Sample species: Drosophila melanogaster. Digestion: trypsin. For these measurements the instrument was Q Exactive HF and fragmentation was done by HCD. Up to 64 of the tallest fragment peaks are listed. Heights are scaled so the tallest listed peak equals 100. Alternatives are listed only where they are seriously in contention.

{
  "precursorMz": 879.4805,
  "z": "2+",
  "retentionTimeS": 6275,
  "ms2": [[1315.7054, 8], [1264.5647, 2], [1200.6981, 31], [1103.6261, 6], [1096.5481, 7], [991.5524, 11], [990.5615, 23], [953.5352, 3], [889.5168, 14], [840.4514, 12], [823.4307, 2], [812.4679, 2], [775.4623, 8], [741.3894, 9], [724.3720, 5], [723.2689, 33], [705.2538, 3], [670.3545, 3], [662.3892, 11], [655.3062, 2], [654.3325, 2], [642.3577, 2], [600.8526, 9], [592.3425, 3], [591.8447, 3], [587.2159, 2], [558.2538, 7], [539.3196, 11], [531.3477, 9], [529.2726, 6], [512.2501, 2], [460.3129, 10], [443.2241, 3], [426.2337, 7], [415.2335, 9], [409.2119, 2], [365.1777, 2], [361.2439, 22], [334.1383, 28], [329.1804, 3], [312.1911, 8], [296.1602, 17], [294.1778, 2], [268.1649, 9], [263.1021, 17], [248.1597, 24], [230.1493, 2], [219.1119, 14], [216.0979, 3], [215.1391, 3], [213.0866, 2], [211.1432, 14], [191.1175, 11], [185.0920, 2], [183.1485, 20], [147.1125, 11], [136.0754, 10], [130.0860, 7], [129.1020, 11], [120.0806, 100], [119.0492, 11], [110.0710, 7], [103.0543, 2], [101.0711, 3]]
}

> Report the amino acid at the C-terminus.
Residue: lysine (K).

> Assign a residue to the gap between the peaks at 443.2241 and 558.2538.
The spacing comes out at 115.0297. That corresponds to aspartate (D), residue mass 115.0269.

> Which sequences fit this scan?
[Gln->pyro-Glu]-QLAFDPLTNLMAVITK
Conf.: high

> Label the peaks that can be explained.
147.11 [y1 +K] | 248.16 [y2 +T] | 361.24 [y3 +I] | 460.31 [y4 +V] | 531.35 [y5 +A] | 662.39 [y6 +M] | 889.52 [y8 +NL] | 990.56 [y9 +T] | 1200.70 [y11 +PL] | 600.85 [y11^2+] | 296.16 [b3 +[Gln->pyro-Glu]-QLA] | 443.22 [b4 +F] | 558.25 [b5 +D] | 655.31 [b6 +P] | 129.10 [y1-H2O] | 130.09 [y1-NH3] | 230.15 [y2-H2O] | 591.84 [y11-H2O^2+] | 592.34 [y11-NH3^2+] | 268.16 [a3] | 415.23 [a4] | 183.15 [internal-PL-CO] | 185.09 [internal-DP-CO] | 191.12 [internal-AF-CO] | 211.14 [internal-PL] | 213.09 [internal-DP] | 215.14 [internal-LT] | 216.10 [internal-TN] | 219.11 [internal-AF] | 263.10 [internal-FD] | 294.18 [internal-PLT-H2O] | 312.19 [internal-PLT] | 329.18 [internal-LTN] | 334.14 [internal-AFD] | 426.23 [internal-PLTN] | 539.32 [internal-PLTNL] | 670.35 [internal-PLTNLM] | 101.07 [imm(Q)] | 120.08 [imm(F)]

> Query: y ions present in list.
y1, y2, y3, y4, y5, y6, y8, y9 and y11.

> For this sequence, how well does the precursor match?
The error is +1.8 ppm relative to the theoretical m/z of 879.4789.

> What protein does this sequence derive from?
LD30416p (l(2)05287, Q95RG7), residues 810 to 825.

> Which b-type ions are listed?
b3, b4, b5 and b6.